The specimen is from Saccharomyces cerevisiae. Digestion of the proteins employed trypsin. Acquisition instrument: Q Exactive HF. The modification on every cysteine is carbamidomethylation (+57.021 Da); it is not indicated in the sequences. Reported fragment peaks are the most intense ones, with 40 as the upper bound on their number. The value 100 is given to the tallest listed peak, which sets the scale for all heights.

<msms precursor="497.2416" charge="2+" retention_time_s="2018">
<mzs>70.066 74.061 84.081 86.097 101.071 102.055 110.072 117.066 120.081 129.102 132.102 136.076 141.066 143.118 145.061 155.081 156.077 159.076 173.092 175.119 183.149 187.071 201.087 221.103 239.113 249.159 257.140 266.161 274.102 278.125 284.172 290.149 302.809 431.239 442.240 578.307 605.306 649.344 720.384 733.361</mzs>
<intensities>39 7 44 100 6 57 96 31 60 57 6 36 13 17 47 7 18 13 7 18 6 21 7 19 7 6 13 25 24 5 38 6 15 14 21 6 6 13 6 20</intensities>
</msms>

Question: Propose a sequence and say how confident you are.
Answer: SGEAAFFHK, very high

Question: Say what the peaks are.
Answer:
84.081	K-NH3 immonium
102.055	E immonium
110.072	H immonium
117.066	a2
120.081	F immonium
129.102	y1-H2O
145.061	b2
266.161	y2-H2O
274.102	b3
284.172	y2
290.149	int(AAF)
431.239	y3
578.307	y4
649.344	y5
720.384	y6

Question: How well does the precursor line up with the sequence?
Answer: The deviation from the calculated m/z of 497.2431 is -2.9 ppm.

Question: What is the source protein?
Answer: Uncharacterized glycosyl hydrolase YBR056W (YBR056W, P38081), residues 194 to 202.

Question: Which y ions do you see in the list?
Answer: y2, y3, y4, y5 and y6.

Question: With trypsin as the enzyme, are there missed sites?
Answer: Missed cleavages: none.